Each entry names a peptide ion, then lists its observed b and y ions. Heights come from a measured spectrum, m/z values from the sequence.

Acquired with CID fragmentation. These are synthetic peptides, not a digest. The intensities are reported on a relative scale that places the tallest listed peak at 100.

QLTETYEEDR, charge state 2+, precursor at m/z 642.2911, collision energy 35
(1155.516, 2.0) "y9"
(1109.463, 2.5) "b9"
(1042.432, 67.7) "y8"
(994.436, 2.3) "b8"
(941.385, 30.9) "y7"
(865.394, 2.4) "b7"
(812.342, 100.0) "y6"
(736.351, 2.8) "b6"
(711.294, 94.8) "y5"
(578.262, 8.3) "y9++"
(573.288, 4.4) "b5"
(548.231, 75.7) "y4"
(521.720, 23.8) "y8++"
(472.240, 4.1) "b4"
(471.196, 4.1) "y7++"
(419.188, 31.4) "y3"
(406.675, 0.4) "y6++"
(356.151, 1.0) "y5++"
(343.198, 4.0) "b3"
(290.146, 19.7) "y2"
(242.150, 12.5) "b2"

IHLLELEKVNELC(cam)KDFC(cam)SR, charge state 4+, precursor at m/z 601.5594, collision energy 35
(1431.821, 0.1) "b12"
(1427.641, 0.1) "y11"
(1328.572, 0.1) "y10"
(1318.737, 0.1) "b11"
(1214.529, 0.2) "y9"
(1189.694, 0.1) "b10"
(1145.570, 0.1) "y18++"
(1085.487, 0.4) "y8"
(1077.040, 0.3) "y17++"
(1075.651, 0.2) "b9"
(1071.540, 0.1) "b17++"
(1020.498, 0.8) "y16++"
(991.524, 0.2) "b16++"
(976.583, 0.9) "b8"
(972.403, 2.1) "y7"
(963.956, 7.3) "y15++"
(899.435, 4.5) "y14++"
(860.477, 0.6) "b14++"
(848.488, 3.7) "b7"
(842.893, 5.8) "y13++"
(812.372, 3.6) "y6"
(796.429, 2.3) "b13++"
(778.371, 8.9) "y12++"
(764.049, 10.3) "y18+++"
(743.706, 0.4) "b18+++"
(719.445, 73.3) "b6"
(718.362, 100.0) "y17+++"
(716.414, 1.4) "b12++"
(714.696, 14.1) "b17+++"
(714.324, 14.1) "y11++"
(684.277, 10.4) "y5"
(680.668, 9.4) "y16+++"
(664.790, 9.4) "y10++"
(661.352, 1.1) "b16+++"
(659.872, 2.2) "b11++"
(642.973, 3.0) "y15+++"
(607.768, 0.9) "y9++"
(606.361, 1.9) "b5"
(595.351, 0.3) "b10++"
(573.987, 88.5) "b14+++"
(569.250, 8.6) "y4"
(562.264, 0.8) "y13+++"
(543.247, 6.6) "y8++"
(538.329, 1.8) "b9++"
(531.289, 0.5) "b13+++"
(519.250, 5.1) "y12+++"
(488.795, 0.8) "b8++"
(486.705, 2.9) "y7++"
(477.318, 1.5) "b4"
(476.552, 0.5) "y11+++"
(443.529, 0.5) "y10+++"
(440.250, 0.2) "b11+++"
(422.182, 2.7) "y3"
(406.690, 1.8) "y6++"
(405.515, 0.3) "y9+++"
(397.236, 0.8) "b10+++"
(364.234, 7.2) "b3"
(362.500, 0.2) "y8+++"
(360.226, 0.3) "b6++"
(359.222, 0.3) "b9+++"
(342.642, 0.5) "y5++"
(326.199, 0.2) "b8+++"
(285.129, 0.3) "y4++"
(271.462, 0.5) "y6+++"
(262.151, 0.6) "y2"
(251.150, 15.4) "b2"
(239.163, 0.1) "b4++"
(211.594, 0.2) "y3++"
(175.119, 0.2) "y1"

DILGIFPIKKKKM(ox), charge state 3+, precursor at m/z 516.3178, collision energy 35
(1253.798, 0.1) "b11"
(1125.703, 0.1) "b10"
(1035.638, 0.1) "y8"
(997.608, 0.1) "b9"
(888.570, 0.3) "y7"
(869.513, 0.1) "b8"
(791.517, 0.4) "y6"
(756.429, 0.1) "b7"
(716.460, 0.1) "y12++"
(691.450, 1.5) "b12++"
(678.433, 0.5) "y5"
(659.918, 100.0) "y11++"
(627.403, 0.1) "b11++"
(603.376, 59.9) "y10++"
(574.865, 9.0) "y9++"
(563.355, 0.1) "b10++"
(550.338, 0.5) "y4"
(518.323, 0.3) "y8++"
(499.308, 0.4) "b9++"
(444.789, 2.6) "y7++"
(422.243, 0.4) "y3"
(399.224, 3.0) "b4"
(396.262, 0.1) "y6++"
(342.202, 5.0) "b3"
(339.720, 0.2) "y5++"
(294.148, 0.4) "y2"
(229.118, 17.9) "b2"
(166.053, 0.3) "y1"

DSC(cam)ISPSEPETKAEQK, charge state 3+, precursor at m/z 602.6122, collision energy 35
(1243.616, 0.1) "y11"
(1203.483, 0.1) "b11"
(1059.532, 0.1) "y9"
(973.393, 0.1) "b9"
(930.489, 0.3) "y8"
(876.340, 0.5) "b8"
(833.436, 0.1) "y7"
(802.385, 18.1) "y14++"
(766.333, 0.6) "b14++"
(747.298, 0.3) "b7"
(722.370, 47.9) "y13++"
(704.394, 0.2) "y6"
(701.811, 0.1) "b13++"
(666.293, 100.0) "b12++"
(665.828, 100.0) "y12++"
(660.266, 0.1) "b6"
(622.312, 20.1) "y11++"
(573.786, 1.4) "y10++"
(563.213, 3.3) "b5"
(530.269, 0.4) "y9++"
(476.181, 6.9) "b4"
(475.251, 0.5) "y4"
(465.748, 4.3) "y8++"
(417.222, 0.1) "y7++"
(404.214, 0.1) "y3"
(363.097, 7.4) "b3"
(352.701, 0.3) "y6++"
(302.177, 0.1) "y5++"
(275.171, 0.5) "y2"
(238.129, 0.1) "y4++"
(203.066, 0.7) "b2"

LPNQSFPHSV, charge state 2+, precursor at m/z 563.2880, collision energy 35
(1012.485, 3.0) "y9"
(1008.490, 0.1) "b9"
(921.458, 9.8) "b8"
(915.432, 18.6) "y8"
(801.389, 5.8) "y7"
(784.399, 10.2) "b7"
(687.346, 21.4) "b6"
(673.330, 23.6) "y6"
(586.298, 10.5) "y5"
(540.278, 13.7) "b5"
(506.746, 100.0) "y9++"
(504.749, 61.6) "b9++"
(461.233, 51.5) "b8++"
(458.220, 7.0) "y8++"
(453.246, 12.4) "b4"
(439.230, 42.6) "y4"
(401.198, 0.5) "y7++"
(342.177, 11.4) "y3"
(337.169, 0.1) "y6++"
(325.187, 3.1) "b3"
(211.144, 4.8) "b2"
(205.118, 5.0) "y2"

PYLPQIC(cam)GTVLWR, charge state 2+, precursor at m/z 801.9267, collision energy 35
(1505.793, 0.1) "y12"
(1428.734, 4.4) "b12"
(1342.730, 8.2) "y11"
(1242.655, 1.8) "b11"
(1229.646, 100.0) "y10"
(1132.593, 3.8) "y9"
(1129.571, 3.5) "b10"
(1030.503, 2.1) "b9"
(1004.535, 10.0) "y8"
(929.455, 3.2) "b8"
(891.451, 16.5) "y7"
(872.433, 6.1) "b7"
(753.400, 8.4) "y12++"
(731.420, 13.2) "y6"
(712.403, 9.5) "b6"
(674.398, 6.8) "y5"
(671.869, 42.0) "y11++"
(615.327, 37.5) "y10++"
(599.319, 8.3) "b5"
(573.351, 9.2) "y4"
(474.282, 7.2) "y3"
(471.260, 4.4) "b4"
(446.229, 1.0) "y7++"
(374.207, 16.4) "b3"
(366.214, 0.5) "y6++"
(361.198, 4.3) "y2"
(261.123, 14.6) "b2"

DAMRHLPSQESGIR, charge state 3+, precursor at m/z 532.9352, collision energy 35
(1309.595, 0.1) "b12"
(1123.585, 0.1) "y10"
(1036.499, 0.2) "b9"
(986.527, 0.5) "y9"
(908.441, 0.7) "b8"
(873.442, 32.9) "y8"
(821.409, 0.3) "b7"
(776.390, 14.9) "y7"
(741.386, 1.1) "y13++"
(724.356, 65.1) "b6"
(711.843, 1.7) "b13++"
(705.867, 10.3) "y12++"
(689.358, 13.9) "y6"
(640.347, 4.2) "y11++"
(626.791, 1.1) "b11++"
(611.272, 31.6) "b5"
(583.275, 5.6) "b10++"
(562.296, 5.0) "y10++"
(561.299, 15.9) "y5"
(518.753, 8.2) "b9++"
(493.767, 11.4) "y9++"
(474.213, 3.6) "b4"
(454.724, 6.4) "b8++"
(437.225, 100.0) "y8++"
(432.257, 14.6) "y4"
(411.208, 4.6) "b7++"
(388.698, 0.9) "y7++"
(362.682, 22.4) "b6++"
(345.224, 3.9) "y3"
(345.182, 3.9) "y6++"
(318.112, 0.3) "b3"
(306.140, 5.3) "b5++"
(288.203, 0.6) "y2"
(281.153, 0.1) "y5++"
(237.610, 0.1) "b4++"
(187.071, 0.5) "b2"
(175.119, 1.7) "y1"
(173.116, 0.1) "y3++"

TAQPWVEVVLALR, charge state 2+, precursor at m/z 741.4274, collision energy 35
(1380.800, 0.8) "y12"
(1309.763, 1.5) "y11"
(1307.736, 3.0) "b12"
(1194.652, 3.6) "b11"
(1181.704, 100.0) "y10"
(1123.615, 4.9) "b10"
(1084.651, 3.4) "y9"
(1010.531, 6.7) "b9"
(911.462, 3.4) "b8"
(898.572, 6.9) "y8"
(812.394, 3.6) "b7"
(799.504, 18.4) "y7"
(690.904, 8.3) "y12++"
(683.351, 13.0) "b6"
(670.461, 6.7) "y6"
(655.385, 33.1) "y11++"
(584.283, 5.9) "b5"
(571.393, 6.7) "y5"
(542.829, 3.4) "y9++"
(472.324, 10.7) "y4"
(400.255, 0.3) "y7++"
(398.203, 0.6) "b4"
(359.240, 8.8) "y3"
(301.151, 10.3) "b3"
(288.203, 3.1) "y2"

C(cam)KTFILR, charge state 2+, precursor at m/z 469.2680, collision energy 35
(777.498, 1.9) "y6"
(763.417, 5.2) "b6"
(650.333, 32.9) "b5"
(649.403, 100.0) "y5"
(548.355, 33.7) "y4"
(537.249, 2.1) "b4"
(401.287, 9.7) "y3"
(390.181, 10.4) "b3"
(389.253, 8.7) "y6++"
(382.212, 0.3) "b6++"
(325.205, 0.2) "y5++"
(289.133, 19.4) "b2"
(288.203, 8.6) "y2"
(269.128, 0.2) "b4++"
(175.119, 6.3) "y1"

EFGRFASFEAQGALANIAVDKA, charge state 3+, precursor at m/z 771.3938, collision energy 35
(1696.808, 0.1) "b16"
(1582.765, 0.2) "b15"
(1511.728, 0.4) "b14"
(1398.644, 0.5) "b13"
(1370.727, 0.2) "y14"
(1327.607, 0.3) "b12"
(1270.585, 0.9) "b11"
(1241.685, 0.7) "y13"
(1170.648, 1.0) "y12"
(1142.526, 2.2) "b10"
(1112.063, 3.0) "b21++"
(1092.066, 3.0) "y21++"
(1071.489, 2.2) "b9"
(1048.016, 97.8) "b20++"
(1042.589, 6.3) "y11"
(1018.532, 1.2) "y20++"
(990.502, 100.0) "b19++"
(985.568, 2.8) "y10"
(942.447, 22.6) "b8"
(940.968, 44.1) "b18++"
(914.531, 8.2) "y9"
(911.970, 0.9) "y18++"
(905.450, 26.6) "b17++"
(848.908, 6.4) "b16++"
(838.436, 0.6) "y17++"
(801.446, 13.3) "y8"
(795.378, 1.2) "b7"
(791.886, 17.7) "b15++"
(759.402, 1.9) "y15++"
(756.367, 14.1) "b14++"
(730.409, 12.1) "y7"
(708.346, 2.2) "b6"
(699.826, 18.2) "b13++"
(685.867, 1.8) "y14++"
(664.307, 6.7) "b12++"
(637.309, 0.7) "b5"
(635.796, 6.9) "b11++"
(621.346, 0.9) "y13++"
(616.366, 2.0) "y6"
(585.828, 1.6) "y12++"
(571.767, 2.8) "b10++"
(536.248, 1.3) "b9++"
(521.798, 0.5) "y11++"
(503.282, 6.6) "y5"
(493.287, 0.4) "y10++"
(490.241, 0.5) "b4"
(471.727, 0.4) "b8++"
(432.245, 7.9) "y4"
(401.227, 0.1) "y8++"
(398.193, 0.5) "b7++"
(354.677, 0.2) "b6++"
(334.140, 1.2) "b3"
(333.177, 5.8) "y3"
(319.158, 0.1) "b5++"
(277.118, 0.4) "b2"
(252.145, 0.1) "y5++"
(218.150, 0.3) "y2"

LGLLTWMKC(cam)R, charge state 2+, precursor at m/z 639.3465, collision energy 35
(1164.602, 1.0) "y9"
(1107.580, 1.8) "y8"
(1103.574, 8.7) "b9"
(994.496, 18.4) "y7"
(943.543, 3.5) "b8"
(881.412, 100.0) "y6"
(815.448, 4.3) "b7"
(780.364, 87.0) "y5"
(684.408, 5.4) "b6"
(594.285, 53.1) "y4"
(582.804, 46.5) "y9++"
(554.294, 45.4) "y8++"
(552.291, 2.8) "b9++"
(498.329, 45.2) "b5"
(497.752, 45.2) "y7++"
(472.275, 1.3) "b8++"
(463.245, 27.4) "y3"
(441.210, 17.1) "y6++"
(397.281, 4.3) "b4"
(390.686, 11.2) "y5++"
(335.150, 18.5) "y2"
(284.197, 22.0) "b3"